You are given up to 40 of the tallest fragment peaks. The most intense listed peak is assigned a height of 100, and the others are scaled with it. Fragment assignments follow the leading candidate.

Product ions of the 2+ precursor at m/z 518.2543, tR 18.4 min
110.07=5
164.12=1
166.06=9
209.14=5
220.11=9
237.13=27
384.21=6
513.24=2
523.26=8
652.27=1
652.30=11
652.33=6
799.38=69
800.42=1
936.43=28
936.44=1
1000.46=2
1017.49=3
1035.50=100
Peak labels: 523.26 -> y5, 652.30 -> y6, 799.38 -> y7, 936.43 -> y8, 237.13 -> b2, 384.21 -> b3, 513.24 -> b4, 209.14 -> a2, 1035.50 -> precursor, 110.07 -> H immonium
Candidates, best first: {"VHFEGSFGR": "firm, 99%"}
Mods: none
Chemical formula: C47H66N14O13
Calculated mass: 1034.4934 Da
Protein match: Uncharacterized protein (T265_13185, A0A075AHR8)
Organism: Opisthorchis viverrini
Order not fixed by the main ion series: G5-R9

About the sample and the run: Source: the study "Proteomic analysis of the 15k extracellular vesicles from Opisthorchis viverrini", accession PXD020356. Origin (species): Opisthorchis viverrini. Sample conditions: material: extracellular vesicles pelleting at 15,000 g (microvesicles); extract: EV cargo (luminal) proteins. Cleaved with trypsin. Measurements were performed with TripleTOF 6600 as the instrument.